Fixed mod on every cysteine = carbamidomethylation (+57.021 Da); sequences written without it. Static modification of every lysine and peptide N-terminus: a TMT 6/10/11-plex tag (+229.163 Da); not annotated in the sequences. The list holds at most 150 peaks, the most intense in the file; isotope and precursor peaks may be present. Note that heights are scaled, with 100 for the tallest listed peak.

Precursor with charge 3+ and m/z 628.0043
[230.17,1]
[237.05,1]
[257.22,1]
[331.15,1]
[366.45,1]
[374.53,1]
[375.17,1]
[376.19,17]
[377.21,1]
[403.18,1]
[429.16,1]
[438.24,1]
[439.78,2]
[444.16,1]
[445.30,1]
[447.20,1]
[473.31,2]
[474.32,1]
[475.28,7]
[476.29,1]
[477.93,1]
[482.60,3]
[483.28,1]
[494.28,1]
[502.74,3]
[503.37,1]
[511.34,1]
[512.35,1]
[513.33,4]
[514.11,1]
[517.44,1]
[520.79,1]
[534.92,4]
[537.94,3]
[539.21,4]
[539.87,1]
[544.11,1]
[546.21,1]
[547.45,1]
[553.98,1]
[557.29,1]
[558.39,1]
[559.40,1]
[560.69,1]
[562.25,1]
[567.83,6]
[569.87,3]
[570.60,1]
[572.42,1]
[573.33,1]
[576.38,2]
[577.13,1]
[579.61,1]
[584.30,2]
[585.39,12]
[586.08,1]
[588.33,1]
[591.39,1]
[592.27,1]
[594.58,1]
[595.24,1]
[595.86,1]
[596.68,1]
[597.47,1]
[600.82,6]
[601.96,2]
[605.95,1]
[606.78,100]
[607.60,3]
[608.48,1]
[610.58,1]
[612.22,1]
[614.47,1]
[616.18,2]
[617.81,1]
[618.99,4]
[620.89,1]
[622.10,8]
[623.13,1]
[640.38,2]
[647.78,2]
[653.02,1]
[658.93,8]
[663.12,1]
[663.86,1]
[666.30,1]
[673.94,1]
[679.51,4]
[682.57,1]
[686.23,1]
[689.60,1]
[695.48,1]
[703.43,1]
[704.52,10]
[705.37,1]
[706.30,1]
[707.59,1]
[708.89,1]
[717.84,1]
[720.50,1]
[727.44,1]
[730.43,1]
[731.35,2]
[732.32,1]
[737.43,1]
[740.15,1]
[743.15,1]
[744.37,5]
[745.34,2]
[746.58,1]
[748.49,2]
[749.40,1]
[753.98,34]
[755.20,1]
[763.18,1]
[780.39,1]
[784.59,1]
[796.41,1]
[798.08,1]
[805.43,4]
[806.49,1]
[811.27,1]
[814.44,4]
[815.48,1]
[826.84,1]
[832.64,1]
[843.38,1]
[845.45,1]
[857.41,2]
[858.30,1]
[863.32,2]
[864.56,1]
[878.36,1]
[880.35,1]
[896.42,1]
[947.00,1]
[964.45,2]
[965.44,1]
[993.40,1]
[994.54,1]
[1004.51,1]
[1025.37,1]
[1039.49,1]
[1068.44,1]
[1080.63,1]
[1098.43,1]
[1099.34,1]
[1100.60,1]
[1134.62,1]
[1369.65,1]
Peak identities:
376.19,y1
377.21,y1 M+1
502.74,b7++
569.87,y7++
584.30,y3
622.10,precursor-H2O+++
744.37,b5
745.34,b5 M+1
753.98,b11++
First choice: TLNADLM[+15.9949]M[+15.9949]FAHK
ID confidence: 99%
Could also be: none
Modifications: oxidation on M7 and oxidation on M8
Formula: C77[13C]8H138N18[15N]2O23S2
Theoretical neutral mass: 1880.9894 Da
Mass error: +0.9 ppm
Explained intensity: 21%
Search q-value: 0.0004
Protein: Laminin subunit alpha-2 (LAMA2, P24043)
Location: 250-261
Order taken from the database: T1-D5, L6-M7, M8-F9, A10-H11

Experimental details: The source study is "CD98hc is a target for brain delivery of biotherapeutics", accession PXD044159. This one is from Homo sapiens. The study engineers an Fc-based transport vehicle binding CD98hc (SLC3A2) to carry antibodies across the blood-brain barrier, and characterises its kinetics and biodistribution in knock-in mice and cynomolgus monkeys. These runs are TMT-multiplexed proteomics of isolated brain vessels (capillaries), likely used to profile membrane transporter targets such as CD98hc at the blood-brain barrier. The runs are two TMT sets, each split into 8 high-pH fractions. Proteins were subjected to digestion with trypsin. For these measurements the instrument was Orbitrap Fusion and fragmentation was done by CID. The fragment scans are low resolution (about ±0.5 m/z).